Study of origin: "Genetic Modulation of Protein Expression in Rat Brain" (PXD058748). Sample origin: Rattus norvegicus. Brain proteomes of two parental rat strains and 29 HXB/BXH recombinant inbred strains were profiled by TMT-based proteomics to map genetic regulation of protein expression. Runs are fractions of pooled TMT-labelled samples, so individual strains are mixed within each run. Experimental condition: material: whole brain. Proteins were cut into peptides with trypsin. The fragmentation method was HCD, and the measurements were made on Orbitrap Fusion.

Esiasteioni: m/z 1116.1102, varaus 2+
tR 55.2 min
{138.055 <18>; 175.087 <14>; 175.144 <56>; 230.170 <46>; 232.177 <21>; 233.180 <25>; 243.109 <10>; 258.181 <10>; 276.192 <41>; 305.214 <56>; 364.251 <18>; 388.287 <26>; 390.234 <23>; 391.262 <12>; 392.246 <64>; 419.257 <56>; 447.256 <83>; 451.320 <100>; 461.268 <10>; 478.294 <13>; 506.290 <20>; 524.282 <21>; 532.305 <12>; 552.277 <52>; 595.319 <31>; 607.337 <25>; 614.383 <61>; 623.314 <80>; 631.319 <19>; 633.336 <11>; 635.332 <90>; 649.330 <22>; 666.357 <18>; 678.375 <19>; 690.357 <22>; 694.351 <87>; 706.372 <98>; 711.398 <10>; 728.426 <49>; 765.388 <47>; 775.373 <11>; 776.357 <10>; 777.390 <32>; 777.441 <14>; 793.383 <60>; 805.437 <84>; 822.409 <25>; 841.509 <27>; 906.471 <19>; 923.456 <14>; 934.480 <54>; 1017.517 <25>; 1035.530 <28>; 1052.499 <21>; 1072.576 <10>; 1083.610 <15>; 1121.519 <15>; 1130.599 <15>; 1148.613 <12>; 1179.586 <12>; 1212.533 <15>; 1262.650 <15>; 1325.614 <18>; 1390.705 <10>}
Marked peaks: 451.320 y1 | 706.372 b4 | 635.332 b3 | 805.437 b5 | 614.383 y2 | 305.214 tag ion | 419.257 b1 | 934.480 b6 | 728.426 y3 | 1035.530 b7 | 841.509 y4 | 607.337 a3 | 1017.517 b7-H2O | 506.290 b2 | 678.375 a4 | 1130.599 b8-H2O | 1262.650 b9 | 1083.610 y6 | 777.441 a5 | 478.294 a2 | 391.262 a1 | 1148.613 b8 | 1390.705 b10 | 711.398 y3-NH3
Proposed sequence: [TMTpro]-NSEAVETLNQLNYK[TMTpro]
Match confidence: 99%
Other candidates: nothing close
Elemental formula: C85[13C]14H161N21[15N]4O32; Calculated mass: 2230.2091 Da; Share of listed intensity explained: 44%; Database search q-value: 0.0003; Protein match: Serine/threonine-protein kinase LMTK2 (Lmtk2, D3ZBH5); Precursor neutral mass: 2230.206 Da